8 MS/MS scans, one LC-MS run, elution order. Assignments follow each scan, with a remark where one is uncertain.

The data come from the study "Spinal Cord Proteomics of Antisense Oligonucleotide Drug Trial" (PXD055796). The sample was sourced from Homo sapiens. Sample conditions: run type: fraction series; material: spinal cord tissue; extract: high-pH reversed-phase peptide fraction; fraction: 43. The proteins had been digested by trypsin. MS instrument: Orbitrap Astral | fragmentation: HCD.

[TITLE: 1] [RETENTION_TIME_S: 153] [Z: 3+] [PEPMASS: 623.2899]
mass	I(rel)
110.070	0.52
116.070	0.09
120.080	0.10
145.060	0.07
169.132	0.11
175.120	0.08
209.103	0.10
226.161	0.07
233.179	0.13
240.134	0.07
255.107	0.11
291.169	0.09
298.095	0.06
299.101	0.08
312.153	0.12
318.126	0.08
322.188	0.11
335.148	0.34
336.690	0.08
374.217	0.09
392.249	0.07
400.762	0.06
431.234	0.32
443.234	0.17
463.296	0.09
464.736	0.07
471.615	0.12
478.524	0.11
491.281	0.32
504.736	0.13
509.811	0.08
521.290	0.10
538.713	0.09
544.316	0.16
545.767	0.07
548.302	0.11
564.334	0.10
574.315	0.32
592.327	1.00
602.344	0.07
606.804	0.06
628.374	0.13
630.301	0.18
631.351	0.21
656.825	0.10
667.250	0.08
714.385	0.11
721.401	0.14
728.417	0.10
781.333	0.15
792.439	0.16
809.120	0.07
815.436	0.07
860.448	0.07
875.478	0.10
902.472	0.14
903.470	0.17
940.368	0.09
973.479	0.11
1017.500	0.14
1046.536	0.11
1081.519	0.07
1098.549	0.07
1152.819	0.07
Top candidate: (+304.21)-TDSLAHC(+57.02)ISEDC(+57.02)R
Reliability: about even
Close rivals: none found
Identified fragments:
  110.070 Imm-H
  175.120 y1
  335.148 y2
  521.290 b2
  538.713 y8(2+)
  721.401 b4
  792.439 b5

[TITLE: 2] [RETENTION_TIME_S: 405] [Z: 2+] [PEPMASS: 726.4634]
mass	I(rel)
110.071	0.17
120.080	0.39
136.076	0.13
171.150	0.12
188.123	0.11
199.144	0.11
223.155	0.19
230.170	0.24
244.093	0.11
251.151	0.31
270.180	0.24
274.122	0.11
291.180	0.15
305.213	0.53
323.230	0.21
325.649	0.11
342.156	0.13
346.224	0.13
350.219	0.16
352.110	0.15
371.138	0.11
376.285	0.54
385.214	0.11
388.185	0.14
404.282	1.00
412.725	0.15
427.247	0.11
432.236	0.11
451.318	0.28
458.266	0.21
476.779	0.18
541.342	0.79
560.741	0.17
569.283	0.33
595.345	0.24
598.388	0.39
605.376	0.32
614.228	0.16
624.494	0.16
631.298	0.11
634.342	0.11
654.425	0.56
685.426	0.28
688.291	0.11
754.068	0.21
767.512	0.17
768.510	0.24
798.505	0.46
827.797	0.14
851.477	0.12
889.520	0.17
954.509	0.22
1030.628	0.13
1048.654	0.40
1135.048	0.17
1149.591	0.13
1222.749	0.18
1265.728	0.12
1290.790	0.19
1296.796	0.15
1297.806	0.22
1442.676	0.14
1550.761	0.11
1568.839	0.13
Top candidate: (+304.21)-VHIISFK(+304.21)
Reliability: more likely than not
Close rivals: none found
Identified fragments:
  110.071 Imm-H
  120.080 Imm-F
  305.213 whole tag
  376.285 a1
  404.282 b1
  451.318 y1
  541.342 b2
  598.388 y2
  654.425 b3
  685.426 y3
  767.512 b4
  798.505 y4
  1030.628 y6-18
  1048.654 y6

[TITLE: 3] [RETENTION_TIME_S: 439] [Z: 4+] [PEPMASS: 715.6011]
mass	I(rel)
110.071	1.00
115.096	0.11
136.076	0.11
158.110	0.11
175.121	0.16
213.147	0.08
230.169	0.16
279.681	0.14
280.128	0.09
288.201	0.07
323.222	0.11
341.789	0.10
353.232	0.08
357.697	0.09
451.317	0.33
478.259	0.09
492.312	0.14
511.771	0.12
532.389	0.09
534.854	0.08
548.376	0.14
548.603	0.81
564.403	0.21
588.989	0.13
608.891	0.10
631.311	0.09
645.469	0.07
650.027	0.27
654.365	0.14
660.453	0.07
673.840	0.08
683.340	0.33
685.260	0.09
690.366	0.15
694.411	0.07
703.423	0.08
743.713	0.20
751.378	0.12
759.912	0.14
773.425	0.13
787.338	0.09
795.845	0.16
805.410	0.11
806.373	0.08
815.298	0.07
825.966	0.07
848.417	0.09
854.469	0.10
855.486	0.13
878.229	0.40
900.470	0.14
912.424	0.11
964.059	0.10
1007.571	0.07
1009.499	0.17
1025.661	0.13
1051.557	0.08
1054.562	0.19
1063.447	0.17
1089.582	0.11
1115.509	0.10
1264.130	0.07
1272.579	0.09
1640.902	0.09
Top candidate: unassigned

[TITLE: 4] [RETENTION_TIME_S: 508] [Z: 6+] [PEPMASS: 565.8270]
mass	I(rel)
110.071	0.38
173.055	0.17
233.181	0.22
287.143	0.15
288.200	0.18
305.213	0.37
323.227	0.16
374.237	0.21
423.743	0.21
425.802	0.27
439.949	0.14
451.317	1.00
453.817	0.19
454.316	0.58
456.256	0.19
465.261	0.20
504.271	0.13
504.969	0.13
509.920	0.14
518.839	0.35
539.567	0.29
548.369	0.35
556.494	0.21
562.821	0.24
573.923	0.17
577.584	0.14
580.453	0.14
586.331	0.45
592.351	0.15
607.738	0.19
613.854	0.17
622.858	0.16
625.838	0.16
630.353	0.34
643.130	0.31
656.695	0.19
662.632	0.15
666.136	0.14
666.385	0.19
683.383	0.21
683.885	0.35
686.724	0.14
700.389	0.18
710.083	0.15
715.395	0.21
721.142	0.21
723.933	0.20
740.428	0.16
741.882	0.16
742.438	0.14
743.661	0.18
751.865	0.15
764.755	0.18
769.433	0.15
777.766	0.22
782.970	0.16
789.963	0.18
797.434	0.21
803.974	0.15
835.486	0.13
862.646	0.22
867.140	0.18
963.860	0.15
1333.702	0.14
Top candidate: not identified

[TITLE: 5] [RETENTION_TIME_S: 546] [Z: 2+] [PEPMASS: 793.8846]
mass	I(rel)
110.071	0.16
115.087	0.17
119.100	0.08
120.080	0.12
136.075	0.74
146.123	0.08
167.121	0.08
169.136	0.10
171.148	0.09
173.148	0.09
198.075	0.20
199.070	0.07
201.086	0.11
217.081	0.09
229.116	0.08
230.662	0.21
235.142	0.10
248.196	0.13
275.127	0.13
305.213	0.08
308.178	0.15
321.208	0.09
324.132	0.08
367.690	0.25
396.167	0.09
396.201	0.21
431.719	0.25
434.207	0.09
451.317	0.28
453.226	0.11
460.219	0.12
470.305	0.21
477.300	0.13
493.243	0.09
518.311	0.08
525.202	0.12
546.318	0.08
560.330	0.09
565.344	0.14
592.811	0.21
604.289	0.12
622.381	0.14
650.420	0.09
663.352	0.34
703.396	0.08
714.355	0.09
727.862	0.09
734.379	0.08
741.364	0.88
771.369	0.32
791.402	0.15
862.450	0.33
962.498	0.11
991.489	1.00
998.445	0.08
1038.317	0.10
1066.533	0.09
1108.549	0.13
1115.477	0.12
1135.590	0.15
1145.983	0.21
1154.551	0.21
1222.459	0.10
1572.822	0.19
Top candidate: none found

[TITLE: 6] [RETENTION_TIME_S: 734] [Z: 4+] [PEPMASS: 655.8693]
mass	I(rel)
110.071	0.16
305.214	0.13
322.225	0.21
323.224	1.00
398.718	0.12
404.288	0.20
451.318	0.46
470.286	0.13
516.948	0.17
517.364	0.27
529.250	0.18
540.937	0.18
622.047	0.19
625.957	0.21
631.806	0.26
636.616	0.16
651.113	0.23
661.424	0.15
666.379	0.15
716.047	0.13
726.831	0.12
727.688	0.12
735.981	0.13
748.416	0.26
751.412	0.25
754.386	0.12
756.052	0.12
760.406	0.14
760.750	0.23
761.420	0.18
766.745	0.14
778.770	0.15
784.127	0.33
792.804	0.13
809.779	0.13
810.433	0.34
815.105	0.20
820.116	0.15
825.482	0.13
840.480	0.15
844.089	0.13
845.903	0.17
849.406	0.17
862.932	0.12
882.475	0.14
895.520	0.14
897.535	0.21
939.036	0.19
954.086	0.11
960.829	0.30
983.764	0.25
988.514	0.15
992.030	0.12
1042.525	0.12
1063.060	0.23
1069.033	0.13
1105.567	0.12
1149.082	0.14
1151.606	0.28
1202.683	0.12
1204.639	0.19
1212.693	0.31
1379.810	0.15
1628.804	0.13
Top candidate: no peptide assigned

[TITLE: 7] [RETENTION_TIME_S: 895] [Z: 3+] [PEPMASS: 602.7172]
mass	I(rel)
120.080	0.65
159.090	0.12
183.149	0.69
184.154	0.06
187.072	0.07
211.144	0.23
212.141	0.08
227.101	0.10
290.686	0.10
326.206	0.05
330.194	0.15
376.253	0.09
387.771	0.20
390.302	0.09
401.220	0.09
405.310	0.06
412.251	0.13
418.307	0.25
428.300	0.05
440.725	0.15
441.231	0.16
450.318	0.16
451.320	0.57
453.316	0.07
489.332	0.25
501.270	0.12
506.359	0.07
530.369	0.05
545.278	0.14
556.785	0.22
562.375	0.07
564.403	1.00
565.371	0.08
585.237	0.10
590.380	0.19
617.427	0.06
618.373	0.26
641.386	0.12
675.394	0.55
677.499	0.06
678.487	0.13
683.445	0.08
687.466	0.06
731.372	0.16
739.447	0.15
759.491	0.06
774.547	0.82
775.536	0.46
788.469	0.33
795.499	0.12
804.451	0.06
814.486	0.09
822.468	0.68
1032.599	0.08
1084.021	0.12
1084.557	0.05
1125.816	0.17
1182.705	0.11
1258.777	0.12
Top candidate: (+304.21)-LAEGFPLPLLK(+304.21)
Reliability: highly likely
Close rivals: none found
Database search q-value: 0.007
Identified fragments:
  120.080 Imm-F
  183.149 internal PL-28
  187.072 internal EG
  211.144 internal PL
  387.771 y4(2+)
  390.302 a1
  451.320 y1
  489.332 b2
  564.403 y2
  590.380 a3
  618.373 b3
  675.394 b4
  677.499 y3
  774.547 y4
  804.451 b5-18
  822.468 b5
  1032.599 b7

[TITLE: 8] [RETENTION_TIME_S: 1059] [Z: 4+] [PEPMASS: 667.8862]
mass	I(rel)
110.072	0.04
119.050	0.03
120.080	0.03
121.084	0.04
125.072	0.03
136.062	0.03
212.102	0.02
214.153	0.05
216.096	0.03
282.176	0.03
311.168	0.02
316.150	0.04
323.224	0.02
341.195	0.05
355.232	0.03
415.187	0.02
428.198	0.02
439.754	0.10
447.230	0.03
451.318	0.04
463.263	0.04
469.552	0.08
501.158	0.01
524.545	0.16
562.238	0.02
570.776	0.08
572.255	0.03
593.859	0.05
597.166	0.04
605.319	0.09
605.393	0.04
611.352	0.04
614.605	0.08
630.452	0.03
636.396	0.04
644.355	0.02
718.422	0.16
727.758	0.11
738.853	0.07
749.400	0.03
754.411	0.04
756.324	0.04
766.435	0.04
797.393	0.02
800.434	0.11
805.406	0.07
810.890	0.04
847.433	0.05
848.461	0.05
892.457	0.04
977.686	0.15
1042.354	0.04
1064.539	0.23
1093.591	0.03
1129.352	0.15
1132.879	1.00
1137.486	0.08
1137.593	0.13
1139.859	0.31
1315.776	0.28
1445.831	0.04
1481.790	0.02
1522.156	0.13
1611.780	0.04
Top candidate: (+304.21)-DVTEVLILQLFSQIGPC(+57.02)K(+304.21)
Reliability: about even
Close rivals: none found
Identified fragments:
  120.080 Imm-F
  439.754 y5(2+)
  451.318 y1
  611.352 y2
  749.400 b4
  848.461 b5
  1093.591 y7
  1315.776 b9
  1481.790 y10